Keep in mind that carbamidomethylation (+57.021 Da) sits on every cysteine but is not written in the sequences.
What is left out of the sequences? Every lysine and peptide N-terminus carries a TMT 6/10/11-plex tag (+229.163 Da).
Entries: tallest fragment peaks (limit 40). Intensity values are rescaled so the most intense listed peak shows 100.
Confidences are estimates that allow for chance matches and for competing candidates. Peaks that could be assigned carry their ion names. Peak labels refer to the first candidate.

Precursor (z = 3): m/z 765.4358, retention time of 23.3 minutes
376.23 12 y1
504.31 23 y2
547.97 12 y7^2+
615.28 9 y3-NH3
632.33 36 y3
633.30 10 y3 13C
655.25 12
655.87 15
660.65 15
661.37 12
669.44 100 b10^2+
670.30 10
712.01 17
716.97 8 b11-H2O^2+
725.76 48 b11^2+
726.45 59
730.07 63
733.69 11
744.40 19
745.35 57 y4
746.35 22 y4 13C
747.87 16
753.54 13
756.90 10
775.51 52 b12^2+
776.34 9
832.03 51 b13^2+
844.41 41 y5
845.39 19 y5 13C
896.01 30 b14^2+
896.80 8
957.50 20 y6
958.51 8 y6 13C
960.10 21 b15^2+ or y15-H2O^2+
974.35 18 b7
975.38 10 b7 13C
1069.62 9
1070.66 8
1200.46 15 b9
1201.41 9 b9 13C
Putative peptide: QAQTQTSPEHLVLQQK, probability 0.99
Calculated monoisotopic mass: 2293.2796 Da
Precursor error: +2.6 ppm
Bond coverage: 8 of 15
From protein: Cip1-interacting zinc finger protein (CIZ1, Q9ULV3)
Position in protein: 344-359
Taxon: Homo sapiens
Measured neutral mass: 2293.286 Da
Residues the ladder does not order: Q1-S7, P8-E9

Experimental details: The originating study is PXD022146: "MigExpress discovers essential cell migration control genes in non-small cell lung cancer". The sample was prepared from Homo sapiens. Conditions of this sample: material: cultured cells (cell lysate); medium: RPMI with 10% FBS. Protein cleavage by trypsin. Instrument and fragmentation method: Orbitrap Fusion Lumos, CID. Low-resolution MS/MS; allow 0.5 m/z on fragment masses.